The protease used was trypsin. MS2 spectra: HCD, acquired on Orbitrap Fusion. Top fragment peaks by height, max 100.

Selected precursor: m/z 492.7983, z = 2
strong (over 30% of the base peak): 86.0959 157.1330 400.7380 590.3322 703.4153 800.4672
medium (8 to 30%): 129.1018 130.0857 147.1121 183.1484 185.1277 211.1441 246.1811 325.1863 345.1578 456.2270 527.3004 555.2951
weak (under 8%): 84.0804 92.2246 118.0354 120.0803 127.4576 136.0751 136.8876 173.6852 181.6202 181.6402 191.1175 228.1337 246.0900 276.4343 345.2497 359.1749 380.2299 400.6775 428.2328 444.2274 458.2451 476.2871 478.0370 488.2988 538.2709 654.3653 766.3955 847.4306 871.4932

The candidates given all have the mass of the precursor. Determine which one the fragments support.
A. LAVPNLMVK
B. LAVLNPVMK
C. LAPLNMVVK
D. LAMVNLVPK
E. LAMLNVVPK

Choice C (LAPLNMVVK).

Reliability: 0.99
Labelled peaks: Imm-K-NH3 at 84.08, Imm-L/I at 86.10, y1-H2O at 129.10, y1-NH3 at 130.09, y1 at 147.11, a2 at 157.13, int PL-CO at 183.15, b2 at 185.13, int PL at 211.14, int LN at 228.13, int NM at 246.09, y2 at 246.18, int PLN at 325.19, int NMV at 345.16, y3 at 345.25, int LNM at 359.17, y7^2 at 400.74, int NMVV at 444.23, int PLNM at 456.23, int LNMV at 458.25, y4 at 476.29, int PLNMV at 555.30, y5 at 590.33, int PLNMVV at 654.37, y6 at 703.42, y7 at 800.47